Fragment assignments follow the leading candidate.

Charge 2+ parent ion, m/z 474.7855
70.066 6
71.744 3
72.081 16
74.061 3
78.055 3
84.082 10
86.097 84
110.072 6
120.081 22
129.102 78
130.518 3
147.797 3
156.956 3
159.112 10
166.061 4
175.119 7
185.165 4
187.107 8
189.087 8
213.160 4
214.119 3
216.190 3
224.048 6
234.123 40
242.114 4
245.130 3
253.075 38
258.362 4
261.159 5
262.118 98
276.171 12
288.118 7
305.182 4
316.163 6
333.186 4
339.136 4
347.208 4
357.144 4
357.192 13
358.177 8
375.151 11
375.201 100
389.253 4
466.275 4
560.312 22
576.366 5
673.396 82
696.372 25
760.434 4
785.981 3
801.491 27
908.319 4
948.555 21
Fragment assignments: imm. L/I 86.097, b6 673.396, y7 801.491, imm. F 120.081, y5 560.312, p 948.555, b2 276.171, imm. K-NH3 84.082, y1 175.119, y3-NH3 316.163, y3 333.186, p-NH3^2+ 466.275, b3 389.253
Shortlist:
1) FKLNLGTR - almost certain
Modifications: none; Calculated monoisotopic mass: 947.5553 Da; Intensity explained: 35%; Precursor neutral mass: 947.556 Da; Residues whose order the peaks leave open: N4-L5

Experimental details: enzyme=trypsin. Mass spectrometer: Q Exactive Plus.